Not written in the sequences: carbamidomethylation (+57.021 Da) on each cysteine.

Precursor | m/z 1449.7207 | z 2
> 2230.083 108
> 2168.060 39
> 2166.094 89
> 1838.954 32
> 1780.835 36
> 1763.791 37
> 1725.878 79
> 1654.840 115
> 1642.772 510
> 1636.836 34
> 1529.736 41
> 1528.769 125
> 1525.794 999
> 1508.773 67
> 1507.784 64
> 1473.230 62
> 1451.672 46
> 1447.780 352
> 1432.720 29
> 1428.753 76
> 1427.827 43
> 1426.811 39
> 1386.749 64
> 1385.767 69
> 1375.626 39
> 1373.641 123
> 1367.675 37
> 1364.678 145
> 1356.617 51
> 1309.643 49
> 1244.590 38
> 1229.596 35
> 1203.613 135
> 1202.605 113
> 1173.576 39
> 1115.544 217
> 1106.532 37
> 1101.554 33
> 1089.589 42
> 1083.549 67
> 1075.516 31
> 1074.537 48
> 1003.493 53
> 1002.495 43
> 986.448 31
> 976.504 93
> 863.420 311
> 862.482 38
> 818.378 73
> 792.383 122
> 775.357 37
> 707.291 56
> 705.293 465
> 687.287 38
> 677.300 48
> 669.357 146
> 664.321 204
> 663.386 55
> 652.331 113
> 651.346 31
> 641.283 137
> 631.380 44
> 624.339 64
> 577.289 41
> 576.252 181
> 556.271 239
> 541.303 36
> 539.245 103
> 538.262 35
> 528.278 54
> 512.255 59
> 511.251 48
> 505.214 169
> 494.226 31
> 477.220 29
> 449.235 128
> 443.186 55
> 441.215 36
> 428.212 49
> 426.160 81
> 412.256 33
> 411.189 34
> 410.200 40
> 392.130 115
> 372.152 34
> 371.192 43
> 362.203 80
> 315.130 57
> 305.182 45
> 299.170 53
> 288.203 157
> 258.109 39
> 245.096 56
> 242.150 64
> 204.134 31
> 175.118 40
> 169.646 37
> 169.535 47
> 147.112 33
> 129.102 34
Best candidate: IQENALPM[Oxidation]M[Oxidation]LAEPPQNLIAQSQSGTGK - 99%
Calculated mass: 2897.4263 Da | Bond coverage: 20 of 26 | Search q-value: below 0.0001 | Source protein: ATP-dependent RNA helicase DDX19A (DDX19A, Q9NUU7) | Protein positions: 117-143 | Protein's organism: Homo sapiens | Precursor neutral mass: 2897.427 Da | Order not fixed by the main ion series: I1-Q2, N4-A5, P7-M9, P14-N16
Fragment annotation: 147.11 is y1, 204.13 is y2, 305.18 is y3, 362.20 is y4, 449.24 is y5, 577.29 is y6, 664.32 is y7, 792.38 is y8, 863.42 is y9, 976.50 is y10, 1089.59 is y11, 1428.75 is y14, 1525.79 is y15, 1654.84 is y16, 1725.88 is y17, 1838.95 is y18, 2230.08 is y21, 1115.54 is y21^2+, 242.15 is b2, 371.19 is b3, 556.27 is b5, 669.36 is b6, 1244.59 is b11, 1373.64 is b12, 129.10 is y1-H2O, 775.36 is y8-NH3, 1507.78 is y15-H2O, 1508.77 is y15-NH3, 1636.84 is y16-H2O, 2166.09 is y21-CH4SO, 1083.55 is y21-CH4SO^2+, 1106.53 is y21-H2O^2+, 538.26 is b5-H2O, 539.25 is b5-NH3, 651.35 is b6-H2O, 652.33 is b6-NH3, 1309.64 is b12-CH4SO, 1356.62 is b12-NH3, 528.28 is a5, 245.10 is internal PM[Oxidation], 258.11 is internal QE, 299.17 is internal NAL, 315.13 is internal ENA, 372.15 is internal QEN, 392.13 is internal PM[Oxidation]M[Oxidation], 412.26 is internal NLIA, 428.21 is internal ENAL, 443.19 is internal QENA, 505.21 is internal LPM[Oxidation]M[Oxidation], 576.25 is internal PM[Oxidation]M[Oxidation]LA, 663.39 is internal PPQNLI, 705.29 is internal PM[Oxidation]M[Oxidation]LAE

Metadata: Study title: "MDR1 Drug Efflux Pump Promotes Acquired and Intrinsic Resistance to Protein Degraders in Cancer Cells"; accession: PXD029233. Derived from Homo sapiens. Digestion enzyme: trypsin. Precursor fragmentation: HCD.